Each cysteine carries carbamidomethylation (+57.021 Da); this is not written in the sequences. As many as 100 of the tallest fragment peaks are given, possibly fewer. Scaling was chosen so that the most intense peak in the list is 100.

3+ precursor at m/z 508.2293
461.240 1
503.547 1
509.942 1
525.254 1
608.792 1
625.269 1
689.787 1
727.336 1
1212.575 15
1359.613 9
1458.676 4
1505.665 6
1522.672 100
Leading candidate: YM[Oxidation]YEHK[hydroxyisobutyryl]MYQK - less likely
Fragment matches:
525.254 → y7²⁺
1212.575 → y8
1359.613 → y9
1522.672 → precursor

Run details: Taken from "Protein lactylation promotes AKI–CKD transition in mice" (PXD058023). The sample was sourced from Mus musculus. Recorded for this sample: material: kidney. Digestion protease: trypsin. The mass spectrometer was timsTOF Pro. Fragments with a clear isotope pattern were recalculated as singly charged ions.